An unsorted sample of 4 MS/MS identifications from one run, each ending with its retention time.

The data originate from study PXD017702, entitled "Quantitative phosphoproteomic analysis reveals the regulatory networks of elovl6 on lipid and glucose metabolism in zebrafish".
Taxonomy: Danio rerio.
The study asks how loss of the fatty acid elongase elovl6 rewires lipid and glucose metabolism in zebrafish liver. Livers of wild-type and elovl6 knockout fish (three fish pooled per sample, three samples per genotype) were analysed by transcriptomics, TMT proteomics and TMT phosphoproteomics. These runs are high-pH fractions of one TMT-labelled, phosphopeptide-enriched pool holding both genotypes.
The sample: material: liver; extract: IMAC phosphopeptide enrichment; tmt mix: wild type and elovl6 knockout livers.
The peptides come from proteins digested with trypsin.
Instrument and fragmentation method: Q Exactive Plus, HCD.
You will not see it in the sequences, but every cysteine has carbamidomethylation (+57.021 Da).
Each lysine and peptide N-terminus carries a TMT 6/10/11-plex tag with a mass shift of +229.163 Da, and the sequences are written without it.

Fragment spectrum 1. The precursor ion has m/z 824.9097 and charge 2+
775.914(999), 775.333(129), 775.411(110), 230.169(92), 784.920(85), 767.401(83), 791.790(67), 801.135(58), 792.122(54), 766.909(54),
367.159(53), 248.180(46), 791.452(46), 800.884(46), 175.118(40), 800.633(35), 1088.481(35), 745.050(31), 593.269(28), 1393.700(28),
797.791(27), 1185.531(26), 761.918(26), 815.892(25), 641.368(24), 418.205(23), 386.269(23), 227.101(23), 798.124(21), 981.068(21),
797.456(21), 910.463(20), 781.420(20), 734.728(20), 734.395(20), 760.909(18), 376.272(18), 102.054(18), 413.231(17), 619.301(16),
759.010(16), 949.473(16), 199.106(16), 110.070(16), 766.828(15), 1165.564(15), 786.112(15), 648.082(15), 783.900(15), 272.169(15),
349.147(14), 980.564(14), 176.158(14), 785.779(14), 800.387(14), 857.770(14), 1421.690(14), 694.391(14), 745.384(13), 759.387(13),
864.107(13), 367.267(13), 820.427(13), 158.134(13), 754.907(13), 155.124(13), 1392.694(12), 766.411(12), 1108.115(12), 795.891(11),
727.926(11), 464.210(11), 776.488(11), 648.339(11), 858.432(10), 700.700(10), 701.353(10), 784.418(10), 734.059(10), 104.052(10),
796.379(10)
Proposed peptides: {"RWS(ph)ESGSSSK": 0.98}
Marked peaks: 376.272: y_1, 694.391: y_5, 781.420: y_6, 910.463: y_7, 386.269: b_1, 1165.564: y_9-H3PO4, 641.368: b_3-H3PO4, 775.914: parent-H3PO4++, 815.892: parent-H2O++, 102.054: immonium E, 230.169: intact tag
Eluted at 20.0 min

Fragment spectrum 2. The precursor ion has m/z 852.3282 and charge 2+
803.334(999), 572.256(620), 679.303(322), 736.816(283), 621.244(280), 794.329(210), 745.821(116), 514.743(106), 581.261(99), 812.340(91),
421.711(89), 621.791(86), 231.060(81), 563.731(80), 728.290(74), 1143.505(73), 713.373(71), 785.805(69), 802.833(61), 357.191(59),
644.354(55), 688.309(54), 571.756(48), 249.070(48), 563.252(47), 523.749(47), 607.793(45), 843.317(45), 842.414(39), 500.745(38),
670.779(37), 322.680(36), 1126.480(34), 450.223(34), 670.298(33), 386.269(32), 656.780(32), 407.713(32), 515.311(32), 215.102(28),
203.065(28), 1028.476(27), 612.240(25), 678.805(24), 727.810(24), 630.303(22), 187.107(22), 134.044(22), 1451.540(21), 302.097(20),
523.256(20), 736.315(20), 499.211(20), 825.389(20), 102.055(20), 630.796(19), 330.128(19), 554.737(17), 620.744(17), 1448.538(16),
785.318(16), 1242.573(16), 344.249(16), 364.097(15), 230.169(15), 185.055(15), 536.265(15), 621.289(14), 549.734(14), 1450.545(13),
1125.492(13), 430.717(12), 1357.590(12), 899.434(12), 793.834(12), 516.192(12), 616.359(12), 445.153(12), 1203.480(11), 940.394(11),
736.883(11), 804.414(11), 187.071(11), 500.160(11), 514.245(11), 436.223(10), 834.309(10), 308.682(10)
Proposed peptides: {"REES(ph)EGEDVDDD": 0.99}
Marked peaks: 134.044: y_1, 249.070: y_2, 364.097: y_3, 386.269: b_1, 515.311: b_2, 644.354: b_3, 940.394: b_5, 499.211: b_6++, 563.731: b_7++, 621.244: b_8++, 670.779: b_9++, 728.290: b_10++, 785.805: b_11++, 231.060: y_2-H2O, 445.153: y_4-H2O, 713.373: b_4-H3PO4, 794.329: b_4-NH3, 842.414: b_5-H3PO4, 899.434: b_6-H3PO4, 450.223: b_6-H3PO4++, 1028.476: b_7-H3PO4, 514.743: b_7-H3PO4++, 1143.505: b_8-H3PO4, 572.256: b_8-H3PO4++, 612.240: b_8-H2O++, 1242.573: b_9-H3PO4, 621.791: b_9-H3PO4++, 1357.590: b_10-H3PO4, 679.303: b_10-H3PO4++, 736.816: b_11-H3PO4++, 616.359: a_3, 803.334: parent-H3PO4++, 843.317: parent-H2O++, 187.071: internal EG, 187.107: internal DV-CO, 215.102: internal DV, 302.097: internal GED, 330.128: internal DVD, 102.055: immonium E, 230.169: intact tag
Eluted at 14.6 min

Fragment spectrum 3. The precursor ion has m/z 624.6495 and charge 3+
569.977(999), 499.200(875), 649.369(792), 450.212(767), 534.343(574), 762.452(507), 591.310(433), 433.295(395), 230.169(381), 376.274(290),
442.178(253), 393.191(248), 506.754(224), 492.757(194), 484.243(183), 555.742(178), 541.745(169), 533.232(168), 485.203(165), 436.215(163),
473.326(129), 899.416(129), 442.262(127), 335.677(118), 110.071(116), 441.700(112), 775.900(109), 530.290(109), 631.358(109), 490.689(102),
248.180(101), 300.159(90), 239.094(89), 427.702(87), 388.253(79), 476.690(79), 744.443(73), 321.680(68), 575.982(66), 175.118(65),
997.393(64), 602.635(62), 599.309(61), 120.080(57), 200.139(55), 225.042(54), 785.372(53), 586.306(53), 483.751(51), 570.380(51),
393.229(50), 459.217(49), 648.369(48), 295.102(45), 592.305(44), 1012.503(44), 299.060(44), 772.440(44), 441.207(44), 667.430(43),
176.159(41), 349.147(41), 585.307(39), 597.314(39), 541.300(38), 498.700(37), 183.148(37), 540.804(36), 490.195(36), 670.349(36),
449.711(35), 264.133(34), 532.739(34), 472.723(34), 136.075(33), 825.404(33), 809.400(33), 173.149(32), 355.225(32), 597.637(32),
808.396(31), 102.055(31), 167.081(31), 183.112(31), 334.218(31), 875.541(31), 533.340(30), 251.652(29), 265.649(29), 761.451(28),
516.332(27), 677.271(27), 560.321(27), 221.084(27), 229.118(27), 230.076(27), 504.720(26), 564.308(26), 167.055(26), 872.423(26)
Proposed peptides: {"YHS(ph)ADNILDTGK": 0.99}
Marked peaks: 376.274: y_1, 433.295: y_2, 534.343: y_3, 649.369: y_4, 762.452: y_5, 875.541: y_6, 393.229: b_1, 530.290: b_2, 265.649: b_2++, 349.147: b_3++, 442.178: b_5++, 997.393: b_6, 499.200: b_6++, 555.742: b_7++, 516.332: y_3-H2O, 631.358: y_4-H2O, 744.443: y_5-H2O, 599.309: b_3-H3PO4, 300.159: b_3-H3PO4++, 670.349: b_4-H3PO4, 335.677: b_4-H3PO4++, 785.372: b_5-H3PO4, 393.191: b_5-H3PO4++, 899.416: b_6-H3PO4, 450.212: b_6-H3PO4++, 490.195: b_6-H2O++, 490.689: b_6-NH3++, 1012.503: b_7-H3PO4, 506.754: b_7-H3PO4++, 229.118: internal LD, 230.076: internal DN, 110.071: immonium H, 136.075: immonium Y, 230.169: intact tag
Eluted at 32.0 min

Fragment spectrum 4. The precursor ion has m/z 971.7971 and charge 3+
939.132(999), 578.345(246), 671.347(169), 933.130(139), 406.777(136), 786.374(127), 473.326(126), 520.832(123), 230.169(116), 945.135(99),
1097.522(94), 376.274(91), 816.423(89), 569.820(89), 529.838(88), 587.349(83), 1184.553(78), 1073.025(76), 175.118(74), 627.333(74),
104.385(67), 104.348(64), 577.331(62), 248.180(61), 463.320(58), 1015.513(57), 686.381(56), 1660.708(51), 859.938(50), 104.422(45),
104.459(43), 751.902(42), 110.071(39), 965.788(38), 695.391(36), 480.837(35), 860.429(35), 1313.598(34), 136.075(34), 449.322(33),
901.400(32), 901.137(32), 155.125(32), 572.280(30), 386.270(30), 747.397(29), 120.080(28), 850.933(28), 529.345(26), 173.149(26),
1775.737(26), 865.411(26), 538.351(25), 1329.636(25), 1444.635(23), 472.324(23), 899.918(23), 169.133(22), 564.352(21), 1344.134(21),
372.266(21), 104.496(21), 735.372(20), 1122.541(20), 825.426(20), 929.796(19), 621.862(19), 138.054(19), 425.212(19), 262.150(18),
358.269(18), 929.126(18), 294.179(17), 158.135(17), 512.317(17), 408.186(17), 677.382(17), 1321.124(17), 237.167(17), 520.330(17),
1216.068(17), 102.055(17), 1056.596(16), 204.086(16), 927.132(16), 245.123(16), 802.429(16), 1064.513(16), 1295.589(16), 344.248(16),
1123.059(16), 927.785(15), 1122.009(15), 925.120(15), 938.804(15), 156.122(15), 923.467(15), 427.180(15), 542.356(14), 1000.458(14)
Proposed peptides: {"RKS(ph)IDDSEMESPVDDVFYSR": 0.99}
Marked peaks: 175.118: y_1, 262.150: y_2, 425.212: y_3, 572.280: y_4, 671.347: y_5, 786.374: y_6, 901.400: y_7, 1097.522: y_9, 1184.553: y_10, 1313.598: y_11, 1444.635: y_12, 1660.708: y_14, 1775.737: y_15, 386.270: b_1, 372.266: b_2++, 569.820: b_5++, 627.333: b_6++, 735.372: b_8++, 865.411: b_10++, 1122.009: b_15++, 245.123: y_2-NH3, 408.186: y_3-NH3, 1295.589: y_11-H2O, 406.777: b_3-H3PO4++, 463.320: b_4-H3PO4++, 520.832: b_5-H3PO4++, 578.345: b_6-H3PO4++, 621.862: b_7-H3PO4++, 686.381: b_8-H3PO4++, 751.902: b_9-H3PO4++, 816.423: b_10-H3PO4++, 859.938: b_11-H3PO4++, 899.918: b_11-H2O++, 1015.513: b_14-H3PO4++, 1073.025: b_15-H3PO4++, 939.132: parent-H3PO4+++, 965.788: parent-H2O+++, 427.180: internal PVDD, 102.055: immonium E, 120.080: immonium F, 136.075: immonium Y, 230.169: intact tag
Eluted at 38.9 min